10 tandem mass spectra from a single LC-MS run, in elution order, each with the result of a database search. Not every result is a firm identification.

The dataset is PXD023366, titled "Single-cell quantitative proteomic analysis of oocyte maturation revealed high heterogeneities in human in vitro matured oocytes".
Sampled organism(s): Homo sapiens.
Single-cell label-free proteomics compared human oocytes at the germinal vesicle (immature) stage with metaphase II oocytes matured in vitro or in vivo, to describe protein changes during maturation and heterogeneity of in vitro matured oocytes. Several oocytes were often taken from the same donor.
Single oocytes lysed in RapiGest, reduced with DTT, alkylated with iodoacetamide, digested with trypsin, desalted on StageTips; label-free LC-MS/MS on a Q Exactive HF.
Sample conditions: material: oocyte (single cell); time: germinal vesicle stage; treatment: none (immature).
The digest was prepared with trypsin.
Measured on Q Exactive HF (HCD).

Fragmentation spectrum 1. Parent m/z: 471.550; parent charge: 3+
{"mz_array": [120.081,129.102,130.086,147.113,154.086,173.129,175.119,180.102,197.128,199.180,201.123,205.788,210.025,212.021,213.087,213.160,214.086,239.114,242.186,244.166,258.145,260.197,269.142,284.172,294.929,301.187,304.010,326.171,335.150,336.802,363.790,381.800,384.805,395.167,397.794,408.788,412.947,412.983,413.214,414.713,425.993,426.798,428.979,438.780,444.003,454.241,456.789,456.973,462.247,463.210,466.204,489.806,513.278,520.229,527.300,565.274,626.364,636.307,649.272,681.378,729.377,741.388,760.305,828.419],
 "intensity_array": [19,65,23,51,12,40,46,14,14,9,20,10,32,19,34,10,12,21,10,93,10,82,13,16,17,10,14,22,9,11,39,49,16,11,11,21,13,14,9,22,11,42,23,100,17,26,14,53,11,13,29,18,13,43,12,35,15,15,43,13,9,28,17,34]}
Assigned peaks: 175.119 y1, 335.150 y2, 463.210 y3, 520.229 y4, 649.272 y5, 395.167 b4, 466.204 b5, 565.274 b6, 636.307 b7, 760.305 y6-17
Candidates, best first: {"AAHDAVAQEGQC(cam)R": "99%"}

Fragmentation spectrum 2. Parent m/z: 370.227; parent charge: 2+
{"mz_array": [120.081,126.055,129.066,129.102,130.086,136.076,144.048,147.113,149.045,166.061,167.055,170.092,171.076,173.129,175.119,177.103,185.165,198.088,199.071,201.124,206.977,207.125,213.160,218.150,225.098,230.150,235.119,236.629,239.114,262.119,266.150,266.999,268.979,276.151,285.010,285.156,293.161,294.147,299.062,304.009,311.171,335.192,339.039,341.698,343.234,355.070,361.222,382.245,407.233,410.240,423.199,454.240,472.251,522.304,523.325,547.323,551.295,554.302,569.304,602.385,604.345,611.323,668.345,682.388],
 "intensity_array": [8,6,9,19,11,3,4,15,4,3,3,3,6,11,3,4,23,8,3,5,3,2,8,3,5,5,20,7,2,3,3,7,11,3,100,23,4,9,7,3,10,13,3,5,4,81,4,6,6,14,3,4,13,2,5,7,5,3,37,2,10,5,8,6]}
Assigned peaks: 147.113 y1, 218.150 y2, 602.385 y6, 239.114 b2, 522.304 b5, 129.102 y1-18, 130.086 y1-17, 201.124 y2-17, 361.222 p-18(2+)
Candidates, best first: {"HTLGLAK": "50%", "another sequence or form": "50%"}

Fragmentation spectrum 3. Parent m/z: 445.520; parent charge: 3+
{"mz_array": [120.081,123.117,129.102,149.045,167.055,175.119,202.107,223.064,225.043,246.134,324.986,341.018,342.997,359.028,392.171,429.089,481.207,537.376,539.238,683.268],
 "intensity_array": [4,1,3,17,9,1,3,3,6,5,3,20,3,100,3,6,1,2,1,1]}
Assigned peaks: 175.119 y1, 392.171 y3, 539.238 y4, 120.081 immonium F
Candidates, best first: {"AKELEATFGC(cam)R and an iron(III) ion in place of three protons (+52.911 Da), position not fixed by the fragments": "40%", "another sequence or form": "60%"}

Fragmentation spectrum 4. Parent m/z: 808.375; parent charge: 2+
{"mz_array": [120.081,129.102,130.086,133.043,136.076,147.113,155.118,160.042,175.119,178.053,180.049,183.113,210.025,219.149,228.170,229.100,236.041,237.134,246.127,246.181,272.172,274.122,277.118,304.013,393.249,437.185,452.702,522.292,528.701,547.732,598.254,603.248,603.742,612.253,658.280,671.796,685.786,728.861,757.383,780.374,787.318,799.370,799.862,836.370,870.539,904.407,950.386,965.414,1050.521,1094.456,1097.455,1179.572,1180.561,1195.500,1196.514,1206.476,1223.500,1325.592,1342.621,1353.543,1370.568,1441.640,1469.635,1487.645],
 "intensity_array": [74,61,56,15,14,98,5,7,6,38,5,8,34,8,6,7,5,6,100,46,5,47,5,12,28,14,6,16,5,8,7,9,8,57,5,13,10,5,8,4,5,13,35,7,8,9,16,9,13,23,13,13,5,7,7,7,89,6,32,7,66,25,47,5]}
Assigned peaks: 147.113 y1, 246.181 y2, 393.249 y3, 522.292 y4, 780.374 y6, 1050.521 y8, 1179.572 y9, 1342.621 y10, 274.122 b2, 437.185 b3, 836.370 b6, 965.414 b7, 1094.456 b8, 547.732 b8(2+), 1223.500 b9, 612.253 b9(2+), 1370.568 b10, 685.786 b10(2+), 1469.635 b11, 129.102 y1-18, 130.086 y1-17, 228.170 y2-18, 1325.592 y10-17, 1206.476 b9-17, 603.248 b9-18(2+), 603.742 b9-17(2+), 1353.543 b10-17, 133.043 a1, 246.127 a2, 1195.500 a9, 1441.640 a11, 799.370 p-18(2+), 799.862 p-17(2+), 277.118 int(EF), 120.081 immonium F, 136.076 immonium Y, 1196.514 a9 iso1
Candidates, best first: {"C(cam)LYENREEEFVK": "99%"}

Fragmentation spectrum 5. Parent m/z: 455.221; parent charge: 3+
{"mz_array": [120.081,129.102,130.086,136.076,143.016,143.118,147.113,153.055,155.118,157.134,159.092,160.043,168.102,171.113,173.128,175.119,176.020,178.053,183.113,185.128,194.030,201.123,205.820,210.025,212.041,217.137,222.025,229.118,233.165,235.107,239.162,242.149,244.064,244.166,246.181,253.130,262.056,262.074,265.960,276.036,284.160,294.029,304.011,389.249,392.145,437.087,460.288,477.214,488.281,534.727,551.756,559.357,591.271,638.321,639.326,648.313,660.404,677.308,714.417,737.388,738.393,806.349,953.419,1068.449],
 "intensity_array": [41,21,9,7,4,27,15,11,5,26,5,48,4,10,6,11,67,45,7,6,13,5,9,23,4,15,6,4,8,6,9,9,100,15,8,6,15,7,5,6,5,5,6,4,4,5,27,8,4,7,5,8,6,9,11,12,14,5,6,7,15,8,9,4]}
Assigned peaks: 147.113 y1, 129.102 y1-18, 130.086 y1-17, 551.756 y9-17(2+), 217.137 a2, 120.081 immonium F, 159.092 immonium W
Candidates, best first: {"MLQWESHTFGK": "35%", "DLTSGLGENAC(cam)VK": "10%", "another sequence or form": "55%"}

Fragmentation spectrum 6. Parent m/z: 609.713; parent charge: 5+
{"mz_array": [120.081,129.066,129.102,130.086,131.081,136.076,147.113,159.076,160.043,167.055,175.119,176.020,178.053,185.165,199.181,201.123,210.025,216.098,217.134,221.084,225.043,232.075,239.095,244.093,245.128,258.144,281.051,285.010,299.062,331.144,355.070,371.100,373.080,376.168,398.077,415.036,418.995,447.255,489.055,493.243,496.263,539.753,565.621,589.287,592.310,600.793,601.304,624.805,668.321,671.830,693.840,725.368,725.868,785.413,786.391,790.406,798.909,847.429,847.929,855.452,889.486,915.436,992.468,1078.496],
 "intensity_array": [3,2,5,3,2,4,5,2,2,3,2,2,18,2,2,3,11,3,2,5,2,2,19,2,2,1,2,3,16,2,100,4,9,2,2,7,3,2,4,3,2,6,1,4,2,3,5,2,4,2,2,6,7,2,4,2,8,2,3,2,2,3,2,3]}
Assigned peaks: 147.113 y1, 493.243 y4, 592.310 y5, 786.391 y7, 915.436 y8, 1078.496 y9, 539.753 y9(2+), 589.287 y10(2+), 624.805 y11(2+), 668.321 y12(2+), 129.066 b2, 244.093 b3, 693.840 b13(2+), 798.909 b15(2+), 855.452 b16(2+), 129.102 y1-18, 130.086 y1-17, 216.098 a3, 136.076 immonium Y
Candidates, best first: {"GADINAPDKH(ox)HITPLLSAVYEGHVSC(cam)VK": "15%", "GADINAPDKHH(ox)ITPLLSAVYEGHVSC(cam)VK": "15%", "another sequence or form": "70%"}

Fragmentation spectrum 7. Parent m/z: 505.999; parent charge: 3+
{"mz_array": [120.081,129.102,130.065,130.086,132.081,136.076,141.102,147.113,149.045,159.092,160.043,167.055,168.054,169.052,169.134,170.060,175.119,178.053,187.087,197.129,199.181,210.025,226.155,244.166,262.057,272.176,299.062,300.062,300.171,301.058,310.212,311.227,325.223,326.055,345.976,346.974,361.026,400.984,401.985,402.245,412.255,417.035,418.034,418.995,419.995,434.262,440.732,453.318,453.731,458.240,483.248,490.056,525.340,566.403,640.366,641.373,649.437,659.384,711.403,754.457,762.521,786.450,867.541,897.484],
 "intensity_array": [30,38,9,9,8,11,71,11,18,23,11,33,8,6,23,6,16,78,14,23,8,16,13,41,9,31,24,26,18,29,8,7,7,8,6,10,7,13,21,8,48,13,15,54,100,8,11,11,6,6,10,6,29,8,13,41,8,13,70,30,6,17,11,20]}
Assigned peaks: 175.119 y1, 402.245 y3, 641.373 y6, 754.457 y7, 867.541 y8, 129.102 b2(2+), 453.318 b4, 649.437 b6, 325.223 b6(2+), 762.521 b7
Candidates, best first: {"KKPVPVLLGS(-h2o)LLNR": "35%", "another sequence or form": "65%"}

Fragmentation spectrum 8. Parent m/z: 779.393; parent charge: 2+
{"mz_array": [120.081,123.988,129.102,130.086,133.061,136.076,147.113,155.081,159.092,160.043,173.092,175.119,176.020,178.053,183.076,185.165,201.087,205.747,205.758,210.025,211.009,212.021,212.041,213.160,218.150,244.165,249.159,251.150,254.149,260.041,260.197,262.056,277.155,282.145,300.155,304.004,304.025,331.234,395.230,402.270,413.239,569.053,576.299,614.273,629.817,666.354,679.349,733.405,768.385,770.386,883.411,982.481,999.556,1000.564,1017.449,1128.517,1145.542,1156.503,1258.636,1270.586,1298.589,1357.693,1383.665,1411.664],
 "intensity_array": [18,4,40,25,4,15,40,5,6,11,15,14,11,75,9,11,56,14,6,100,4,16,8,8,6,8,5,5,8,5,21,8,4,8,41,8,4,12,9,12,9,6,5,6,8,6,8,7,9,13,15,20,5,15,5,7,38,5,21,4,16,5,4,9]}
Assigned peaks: 147.113 y1, 260.197 y2, 331.234 y3, 402.270 y4, 883.411 y8, 982.481 y9, 1145.542 y10, 1258.636 y11, 629.817 y11(2+), 1357.693 y12, 679.349 y12(2+), 201.087 b2, 300.155 b3, 413.239 b4, 576.299 b5, 1156.503 b10, 1298.589 b12, 1411.664 b13, 129.102 y1-18, 130.086 y1-17, 1128.517 y10-17, 183.076 b2-18, 282.145 b3-18, 395.230 b4-18, 173.092 a2, 1270.586 a12, 770.386 p-18(2+), 185.165 int(VL-28), 213.160 int(VL), 249.159 int(LY-28), 277.155 int(LY), 136.076 immonium Y
Candidates, best first: {"EAVLYVDSQEAALK + a sodium ion in place of a proton (+21.982 Da) (site open)": "90%"}

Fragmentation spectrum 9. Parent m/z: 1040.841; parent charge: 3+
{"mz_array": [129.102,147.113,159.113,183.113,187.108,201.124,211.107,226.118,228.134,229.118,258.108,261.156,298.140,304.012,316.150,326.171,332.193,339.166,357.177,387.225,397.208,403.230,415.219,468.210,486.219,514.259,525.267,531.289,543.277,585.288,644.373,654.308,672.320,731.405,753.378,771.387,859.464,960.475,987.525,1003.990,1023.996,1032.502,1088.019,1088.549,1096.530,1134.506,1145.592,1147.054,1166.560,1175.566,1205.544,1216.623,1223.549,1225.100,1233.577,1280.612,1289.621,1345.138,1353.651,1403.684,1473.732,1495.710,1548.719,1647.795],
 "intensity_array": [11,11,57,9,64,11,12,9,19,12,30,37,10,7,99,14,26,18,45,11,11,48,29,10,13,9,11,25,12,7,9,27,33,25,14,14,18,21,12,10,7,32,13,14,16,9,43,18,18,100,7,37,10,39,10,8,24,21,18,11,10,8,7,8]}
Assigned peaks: 147.113 y1, 261.156 y2, 332.193 y3, 403.230 y4, 531.289 y5, 644.373 y6, 731.405 y7, 859.464 y8, 987.525 y9, 1145.592 y11, 1216.623 y12, 1473.732 y14, 960.475 y18(2+), 1003.990 y19(2+), 1032.502 y20(2+), 1096.530 y21(2+), 1147.054 y22(2+), 1175.566 y23(2+), 1225.100 y24(2+), 1289.621 y25(2+), 1353.651 y26(2+), 187.108 b2, 316.150 b3, 415.219 b4, 543.277 b5, 672.320 b6, 771.387 b7, 1548.719 b15, 1647.795 b16, 129.102 y1-18, 514.259 y5-17, 1023.996 y20-17(2+), 1088.019 y21-17(2+), 1166.560 y23-18(2+), 1345.138 y26-17(2+), 298.140 b3-18, 397.208 b4-18, 525.267 b5-18, 654.308 b6-18, 753.378 b7-18, 1280.612 b13-18, 159.113 a2, 387.225 a4, 183.113 int(SL-18), 201.124 int(SL), 211.107 int(VE-18), 228.134 int(VQ), 229.118 int(VE), 258.108 int(QE), 339.166 int(EVQ-18), 357.177 int(EVQ), 486.219 int(EVQE)
Candidates, best first: {"SVEVQEVGTQGSPVEVQEAGTQQSLQAANK + a sodium ion in place of a proton (+21.982 Da) (site open)": "90%"}

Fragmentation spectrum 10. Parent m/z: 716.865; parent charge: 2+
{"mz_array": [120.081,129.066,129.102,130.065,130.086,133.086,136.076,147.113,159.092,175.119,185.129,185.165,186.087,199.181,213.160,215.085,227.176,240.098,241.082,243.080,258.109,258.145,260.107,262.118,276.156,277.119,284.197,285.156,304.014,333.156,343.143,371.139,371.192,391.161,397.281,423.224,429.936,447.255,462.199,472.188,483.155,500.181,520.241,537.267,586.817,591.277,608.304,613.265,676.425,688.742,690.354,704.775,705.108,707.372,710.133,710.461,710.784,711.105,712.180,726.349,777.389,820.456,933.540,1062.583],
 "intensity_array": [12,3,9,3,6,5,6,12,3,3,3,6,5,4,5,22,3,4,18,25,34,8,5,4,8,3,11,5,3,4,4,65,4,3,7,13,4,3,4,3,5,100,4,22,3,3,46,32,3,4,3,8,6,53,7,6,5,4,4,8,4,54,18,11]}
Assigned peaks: 147.113 y1, 276.156 y2, 423.224 y3, 537.267 y4, 608.304 y5, 707.372 y6, 820.456 y7, 933.540 y8, 1062.583 y9, 243.080 b2, 371.139 b3, 500.181 b4, 613.265 b5, 726.349 b6, 129.102 y1-18, 130.086 y1-17, 258.145 y2-18, 520.241 y4-17, 591.277 y5-17, 586.817 y10-18(2+), 483.155 b4-17, 215.085 a2, 343.143 a3, 472.188 a4, 185.165 int(LV-28), 186.087 int(AN), 199.181 int(LL-28), 213.160 int(LV), 227.176 int(LL), 240.098 int(QE-18), 258.109 int(QE), 262.118 int(NF), 277.119 int(FE), 284.197 int(LVA), 285.156 int(VAN), 333.156 int(ANF), 371.192 int(QEL), 391.161 int(NFE), 397.281 int(LLVA), 462.199 int(ANFE), 120.081 immonium F
Candidates, best first: {"C(pyrocam)VQELLVANFEK": "75%", "another sequence or form": "25%"}